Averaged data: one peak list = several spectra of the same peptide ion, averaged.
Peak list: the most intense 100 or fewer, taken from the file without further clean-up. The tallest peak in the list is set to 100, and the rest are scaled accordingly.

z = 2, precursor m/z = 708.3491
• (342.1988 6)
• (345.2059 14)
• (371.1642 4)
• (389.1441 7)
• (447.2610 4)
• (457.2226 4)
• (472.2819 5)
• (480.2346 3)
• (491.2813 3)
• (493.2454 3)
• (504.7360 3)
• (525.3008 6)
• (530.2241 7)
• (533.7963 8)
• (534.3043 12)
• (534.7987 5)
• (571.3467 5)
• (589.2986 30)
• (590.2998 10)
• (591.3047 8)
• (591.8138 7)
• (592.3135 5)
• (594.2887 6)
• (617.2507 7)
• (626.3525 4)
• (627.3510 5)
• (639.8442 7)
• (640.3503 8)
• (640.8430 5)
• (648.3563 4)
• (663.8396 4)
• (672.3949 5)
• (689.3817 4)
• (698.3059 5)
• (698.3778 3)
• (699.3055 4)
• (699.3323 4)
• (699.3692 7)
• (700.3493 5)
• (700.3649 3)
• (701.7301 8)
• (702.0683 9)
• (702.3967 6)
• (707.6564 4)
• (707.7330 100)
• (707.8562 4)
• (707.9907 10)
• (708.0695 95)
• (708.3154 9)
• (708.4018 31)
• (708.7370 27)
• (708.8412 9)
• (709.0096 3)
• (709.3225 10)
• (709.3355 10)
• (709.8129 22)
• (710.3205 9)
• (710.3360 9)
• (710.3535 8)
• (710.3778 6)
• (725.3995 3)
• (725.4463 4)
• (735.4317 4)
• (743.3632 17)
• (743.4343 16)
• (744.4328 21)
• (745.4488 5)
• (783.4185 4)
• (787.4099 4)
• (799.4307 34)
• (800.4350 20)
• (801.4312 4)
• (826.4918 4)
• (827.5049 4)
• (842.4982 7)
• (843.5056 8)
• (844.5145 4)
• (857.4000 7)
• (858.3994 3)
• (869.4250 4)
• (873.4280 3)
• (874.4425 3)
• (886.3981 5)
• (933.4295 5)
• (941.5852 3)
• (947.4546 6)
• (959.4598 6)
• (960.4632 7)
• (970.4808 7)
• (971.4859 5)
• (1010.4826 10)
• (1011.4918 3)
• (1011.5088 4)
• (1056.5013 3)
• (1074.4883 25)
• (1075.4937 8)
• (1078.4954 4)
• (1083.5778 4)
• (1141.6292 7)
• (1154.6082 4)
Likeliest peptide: DLIDC[+57.0215]PLPM[+15.9949]PTK, secure, 99%
Monoisotopic mass: 1414.6836 Da; Matched intensity: 24%; Bond coverage: 6 of 11
Assignments: 799.4307 (y7); 589.2986 (y5); 1074.4883 (y9); 800.4350 (y7 isotope); 345.2059 (y3); 1010.4826 (y9-CH4SO); 590.2998 (y5 isotope); 591.3047 (y5 2nd isotope); 1075.4937 (y9 isotope); 389.1441 (internal IDC[+57.0215]); 617.2507 (b5); 342.1988 (b3); 525.3008 (y5-CH4SO); 594.2887 (y10^2+); 959.4598 (y8); 592.3135 (y5 3rd isotope); 457.2226 (b4); 699.3323 (prec-H2O^2+); 735.4317 (y7-CH4SO); 801.4312 (y7 2nd isotope); 1011.4918 (y9-CH4SO isotope); 480.2346 (y8^2+)

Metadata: Sampled organism(s): Zea mays. Fragmentation type: CID.